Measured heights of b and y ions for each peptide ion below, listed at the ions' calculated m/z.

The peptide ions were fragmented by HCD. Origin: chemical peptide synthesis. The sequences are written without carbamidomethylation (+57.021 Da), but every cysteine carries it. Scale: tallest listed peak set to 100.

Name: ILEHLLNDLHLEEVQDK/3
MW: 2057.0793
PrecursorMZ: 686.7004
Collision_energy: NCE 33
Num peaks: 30
147.1128 81 y(1)
227.1754 66 b(2)
262.1397 69 y(2)
356.2180 8 b(3)
390.1983 29 y(3)
489.2667 39 y(4)
493.2769 59 b(4)
499.2511 68 y(8)++
555.7931 53 y(9)++
599.8326 32 b(10)++
606.3610 41 b(5)
618.3093 31 y(5)
656.3746 10 b(11)++
670.3281 31 y(11)++
719.4450 15 b(6)
720.8959 12 b(12)++
726.8701 36 y(12)++
747.3519 66 y(6)
783.4121 46 y(13)++
785.4172 46 b(13)++
833.4880 10 b(7)
851.9416 24 y(14)++
860.4360 100 y(7)
916.4629 12 y(15)++
948.5149 73 b(8)
956.4942 12 b(16)++
997.4949 54 y(8)
1061.5990 39 b(9)
1339.6488 17 y(11)
1452.7329 12 y(12)

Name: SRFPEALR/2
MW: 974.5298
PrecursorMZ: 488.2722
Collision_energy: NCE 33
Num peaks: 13
175.1190 73 y(1)
244.1404 28 b(2)
293.1714 17 y(5)++
344.6743 7 b(6)++
359.2401 39 y(3)
366.7056 13 y(6)++
391.2088 11 b(3)
444.7561 6 y(7)++
585.3355 100 y(5)
617.3042 50 b(5)
688.3413 64 b(6)
732.4039 94 y(6)
801.4254 37 b(7)

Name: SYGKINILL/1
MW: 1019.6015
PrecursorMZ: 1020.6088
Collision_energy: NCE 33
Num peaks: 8
251.1026 25 b(2)
308.1241 8 b(3)
436.2191 33 b(4)
549.3031 100 b(5)
663.3461 66 b(6)
770.5134 5 y(7)
776.4301 63 b(7)
889.5142 18 b(8)

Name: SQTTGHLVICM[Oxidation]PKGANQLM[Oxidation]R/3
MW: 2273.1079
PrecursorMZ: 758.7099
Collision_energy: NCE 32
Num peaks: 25
175.1190 13 y(1)
216.0979 100 b(2)
317.1456 13 b(3)
467.2504 7 y(8)++
515.7767 22 y(9)++
589.2944 7 y(10)++
612.2736 24 b(6)
669.3098 18 y(11)++
677.3399 9 y(5)
725.3577 31 b(7)
725.8518 16 y(12)++
775.3860 36 y(13)++
805.3985 49 y(7)
824.4261 36 b(8)
831.9280 42 y(14)++
900.4575 18 y(15)++
928.9683 24 y(16)++
933.4935 7 y(8)
937.5101 18 b(9)
979.4921 24 y(17)++
1030.0159 40 y(18)++
1030.5463 71 y(9)
1097.5408 16 b(10)
1244.5762 11 b(11)
1337.6123 9 y(11)

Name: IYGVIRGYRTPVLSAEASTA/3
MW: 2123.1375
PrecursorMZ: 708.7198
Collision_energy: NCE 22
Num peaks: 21
191.1026 58 y(2)
277.1547 5 b(2)
278.1347 15 y(3)
334.1761 1 b(3)
349.1718 3 y(4)
478.2144 2 y(5)
683.3541 2 y(13)++
688.3959 9 b(12)++
744.9379 10 b(13)++
749.3676 2 y(8)
788.4539 7 b(14)++
823.9725 24 b(15)++
846.4574 2 y(16)++
888.4938 62 b(16)++
895.9916 3 y(17)++
922.5145 3 b(8)
924.0123 88 b(17)++
924.5023 100 y(18)++
967.5283 99 b(18)++
1006.0340 3 y(19)++
1018.0522 12 b(19)++

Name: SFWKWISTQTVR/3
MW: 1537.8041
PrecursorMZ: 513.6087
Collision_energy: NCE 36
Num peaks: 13
175.1190 48 y(1)
235.1077 28 b(2)
274.1874 14 y(2)
375.2350 49 y(3)
421.1870 4 b(3)
503.2936 51 y(4)
549.2820 7 b(4)
559.8195 5 y(9)++
604.3413 45 y(5)
691.3734 100 y(6)
735.3613 25 b(5)
804.4574 40 y(7)
990.5367 83 y(8)